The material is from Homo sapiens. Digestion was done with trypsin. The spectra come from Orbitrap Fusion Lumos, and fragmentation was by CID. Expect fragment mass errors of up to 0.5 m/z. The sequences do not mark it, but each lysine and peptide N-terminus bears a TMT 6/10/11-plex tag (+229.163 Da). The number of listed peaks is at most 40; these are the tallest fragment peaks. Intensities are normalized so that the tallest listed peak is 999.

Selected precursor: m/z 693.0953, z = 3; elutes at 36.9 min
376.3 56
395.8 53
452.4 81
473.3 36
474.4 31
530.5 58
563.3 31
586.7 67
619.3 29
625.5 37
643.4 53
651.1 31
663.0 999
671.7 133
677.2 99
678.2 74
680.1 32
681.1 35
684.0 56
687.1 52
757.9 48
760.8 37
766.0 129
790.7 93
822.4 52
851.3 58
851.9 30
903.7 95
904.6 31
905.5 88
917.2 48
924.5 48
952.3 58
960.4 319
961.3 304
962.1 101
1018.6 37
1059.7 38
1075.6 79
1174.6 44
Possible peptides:
1. GFENVELGVIGKK | near certain
Molecular formula: C87[13C]12H164N19[15N]3O25
Explained intensity: 21%
Bonds covered: 7 of 12
Precursor neutral mass: 2076.264 Da
Interpreted peaks: 376.3: y1 | 790.7: y3 | 395.8: y3 2+ | 903.7: y4 | 452.4: y4 2+ | 1059.7: y6 | 530.5: y6 2+ | 563.3: b3 | 905.5: b6 | 1018.6: b7 | 1075.6: b8 | 1174.6: b9 | 904.6: y4 13C